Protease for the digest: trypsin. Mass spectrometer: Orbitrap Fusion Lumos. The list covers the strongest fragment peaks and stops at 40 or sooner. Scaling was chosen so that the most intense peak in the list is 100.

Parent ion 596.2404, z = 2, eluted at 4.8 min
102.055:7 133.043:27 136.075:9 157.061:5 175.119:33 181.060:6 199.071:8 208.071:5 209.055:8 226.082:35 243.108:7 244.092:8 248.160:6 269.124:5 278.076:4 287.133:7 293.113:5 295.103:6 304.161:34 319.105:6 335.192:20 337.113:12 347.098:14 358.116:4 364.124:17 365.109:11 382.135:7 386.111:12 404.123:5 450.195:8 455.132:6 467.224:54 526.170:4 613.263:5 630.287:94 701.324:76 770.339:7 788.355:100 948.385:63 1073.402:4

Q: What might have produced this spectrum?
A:
#1 ENC[+57.0215]SAYYER, very strong, 99%

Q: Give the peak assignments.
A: 102.055 a1, 133.043 C(cam) immonium, 136.075 Y immonium, 175.119 y1, 226.082 b2-H2O, 244.092 b2, 287.133 y2-NH3, 293.113 YE internal, 304.161 y2, 319.105 C[+57.0215]SA internal, 386.111 b3-H2O, 404.123 b3, 450.195 y3-NH3, 467.224 y3, 613.263 y4-NH3, 630.287 y4, 701.324 y5, 770.339 y6-H2O, 788.355 y6, 948.385 y7

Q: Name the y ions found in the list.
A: y1, y2, y3, y4, y5, y6 and y7.

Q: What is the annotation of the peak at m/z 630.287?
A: Identity of m/z 630.287: y4 - the last 4 residues (YYER), charge 1+.

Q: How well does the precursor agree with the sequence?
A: m/z (calc) = 596.2404; error = 0.0 ppm.

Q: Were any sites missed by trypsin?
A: Missed cleavages: none.